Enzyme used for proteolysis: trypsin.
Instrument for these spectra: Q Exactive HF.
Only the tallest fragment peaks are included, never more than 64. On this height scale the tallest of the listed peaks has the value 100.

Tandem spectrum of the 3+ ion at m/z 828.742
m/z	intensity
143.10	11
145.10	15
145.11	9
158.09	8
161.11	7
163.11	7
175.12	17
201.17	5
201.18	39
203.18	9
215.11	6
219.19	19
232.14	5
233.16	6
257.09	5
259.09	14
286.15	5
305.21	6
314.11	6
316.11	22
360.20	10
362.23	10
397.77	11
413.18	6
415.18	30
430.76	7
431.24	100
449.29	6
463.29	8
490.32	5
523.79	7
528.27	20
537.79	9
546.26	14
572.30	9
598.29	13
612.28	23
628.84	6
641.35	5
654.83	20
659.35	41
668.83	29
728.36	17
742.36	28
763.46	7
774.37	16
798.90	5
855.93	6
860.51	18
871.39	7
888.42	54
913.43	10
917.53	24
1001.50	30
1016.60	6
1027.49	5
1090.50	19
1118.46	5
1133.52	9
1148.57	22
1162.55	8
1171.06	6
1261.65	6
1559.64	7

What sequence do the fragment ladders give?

For precursor m/z 828.742 and charge 3+: neutral mass 2483.204 Da.

y ions in order from the C-terminus, measured from water plus a proton (19.018):
y1 175.12: +156.10 = R
y2 232.14: +57.02 = G
y ion 360.20: +128.06 = possibly Q, or A + G
y ion 431.24: +71.04 = A
y ion 546.26: +115.02 = D
y ion 659.35: +113.09 = L/I
y ion 774.37: +115.02 = D
y ion 888.42: +114.05 = N
y ion 1001.50: +113.08 = L/I
y ion 1148.57: +147.07 = F
y ion 1261.65: +113.08 = L/I
y ion 1559.64: +297.99 = possibly C(+45.99) + C(+45.99)
Subtracting the last y ion from MH+: 924.57 = residues left unassigned

Sequence with mass gaps: [gap 924.57][gap 297.99]LFLNDLDA[gap 128.06]GR. I and L are not distinguished.

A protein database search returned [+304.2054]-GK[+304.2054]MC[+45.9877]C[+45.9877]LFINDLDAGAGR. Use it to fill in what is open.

[+304.2054]-GK[+304.2054]M weighs 924.568, for the gap of 924.57.
C[+45.9877]C[+45.9877] weighs 297.994, for the gap of 297.99.
GA weighs 128.059, for the gap of 128.06.
Total: 2483.208 Da calculated, 2483.204 Da from the precursor.

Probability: 99%
Peaks accounted for: 158.09 [y1-NH3], 175.12 [y1], 215.11 [y2-NH3], 232.14 [y2], 286.15 [y3-NH3], 305.21 [intact tag], 360.20 [y4], 362.23 [b1], 397.77 [b2++], 415.18 [int(DLDA)], 431.24 [y5], 463.29 [b3++], 537.79 [b4++], 546.26 [y6], 612.28 [b5++], 659.35 [y7], 668.83 [b6++], 742.36 [b7++], 774.37 [y8], 798.90 [b8++], 855.93 [b9++], 871.39 [y9-NH3], 888.42 [y9], 913.43 [b10++], 1001.50 [y10], 1027.49 [b12++], 1148.57 [y11], 1261.65 [y12], 1559.64 [y14]